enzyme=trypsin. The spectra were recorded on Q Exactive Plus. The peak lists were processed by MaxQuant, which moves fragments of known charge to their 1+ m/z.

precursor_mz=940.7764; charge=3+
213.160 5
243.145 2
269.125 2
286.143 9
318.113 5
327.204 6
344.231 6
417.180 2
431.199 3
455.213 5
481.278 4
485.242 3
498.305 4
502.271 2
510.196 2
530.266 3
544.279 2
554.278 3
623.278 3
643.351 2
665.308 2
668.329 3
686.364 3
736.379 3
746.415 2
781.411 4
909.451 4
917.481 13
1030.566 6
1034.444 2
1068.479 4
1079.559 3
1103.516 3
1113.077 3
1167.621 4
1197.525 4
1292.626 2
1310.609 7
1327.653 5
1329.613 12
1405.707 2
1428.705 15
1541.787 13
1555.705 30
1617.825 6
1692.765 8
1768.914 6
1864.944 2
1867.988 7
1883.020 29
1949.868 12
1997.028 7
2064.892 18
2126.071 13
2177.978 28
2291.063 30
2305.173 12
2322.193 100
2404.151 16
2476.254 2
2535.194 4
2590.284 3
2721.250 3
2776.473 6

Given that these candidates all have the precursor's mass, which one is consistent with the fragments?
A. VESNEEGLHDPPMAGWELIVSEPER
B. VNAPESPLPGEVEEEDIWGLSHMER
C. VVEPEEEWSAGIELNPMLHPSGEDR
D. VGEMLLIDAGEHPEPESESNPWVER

D, sequence VGEMLLIDAGEHPEPESESNPWVER. Series b and y, matched ions: 3 for A, 2 for B, 2 for C and 17 for D.

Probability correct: 0.99
Peaks accounted for:
286.143  b3
318.113  internal GEM
417.180  b4
431.199  internal GEML
502.271  a5
530.266  b5
643.351  b6
665.308  y11²⁺
686.364  y5
1103.516  y9
1329.613  y11
1555.705  y13
1692.765  y14
1949.868  y17
2064.892  y18
2177.978  y19
2291.063  y20
2404.151  y21
2535.194  y22
2721.250  y24